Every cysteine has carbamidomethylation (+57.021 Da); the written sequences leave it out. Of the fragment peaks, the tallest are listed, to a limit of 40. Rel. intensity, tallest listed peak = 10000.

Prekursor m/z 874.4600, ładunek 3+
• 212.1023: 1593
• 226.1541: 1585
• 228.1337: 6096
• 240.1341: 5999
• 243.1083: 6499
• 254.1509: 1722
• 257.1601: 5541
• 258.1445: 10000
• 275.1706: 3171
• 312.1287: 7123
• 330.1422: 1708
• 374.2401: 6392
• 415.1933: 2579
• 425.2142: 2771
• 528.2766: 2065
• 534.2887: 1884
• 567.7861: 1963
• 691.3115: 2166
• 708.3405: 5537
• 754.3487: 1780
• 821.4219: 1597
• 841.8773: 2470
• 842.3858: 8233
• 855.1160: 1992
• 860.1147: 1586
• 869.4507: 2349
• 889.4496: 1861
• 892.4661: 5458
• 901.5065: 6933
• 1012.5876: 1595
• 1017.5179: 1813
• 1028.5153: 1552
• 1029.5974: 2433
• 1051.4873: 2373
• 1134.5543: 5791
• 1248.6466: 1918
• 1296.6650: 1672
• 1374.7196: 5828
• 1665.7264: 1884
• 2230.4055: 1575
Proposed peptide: [+43.0058]-QASIQHIQNAIDTEKSQQALVQK (prob. 0.90)
Calculated mass: 2620.3569 Da; Error: +0.5 ppm; Share of listed intensity explained: 67%; Protein: ATP synthase peripheral stalk subunit b, mitochondrial (ATP5PB, P24539); Position in protein: 140-162; Protein's organism: Homo sapiens; Measured neutral mass: 2620.358 Da; Order not shown by the fragments: Q1-A2, I4-H6, Q8-A10, D12-E14, S16-L20, Q22-K23
Peak annotations: 228.1337 = internal VQ, 243.1083 = b2+, 257.1601 = y2-H2O+, 258.1445 = y2-NH3+, 275.1706 = y2+, 312.1287 = b3-H2O+, 330.1422 = b3+, 374.2401 = y3+, 415.1933 = internal SQQA, 425.2142 = b4-H2O+, 567.7861 = b10++, 691.3115 = b6-NH3+, 708.3405 = b6+, 821.4219 = b7+, 892.4661 = y16-NH3++, 901.5065 = y8+, 1012.5876 = y9-NH3+, 1017.5179 = y18-NH3++, 1029.5974 = y9+, 1134.5543 = b10+, 1374.7196 = y12+

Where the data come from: Species sampled: Homo sapiens. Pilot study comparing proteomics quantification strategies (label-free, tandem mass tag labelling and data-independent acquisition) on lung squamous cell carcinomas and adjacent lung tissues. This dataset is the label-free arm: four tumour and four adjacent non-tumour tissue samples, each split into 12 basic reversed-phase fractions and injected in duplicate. Experimental condition: material: lung tissue; clinical group: lung squamous cell carcinoma tumor; method: label-free LC-MS/MS, Q Exactive, basic reversed-phase fractionation; fraction: bRPLC fraction 09. The peptides come from proteins digested with trypsin. Note that fragmentation was by HCD.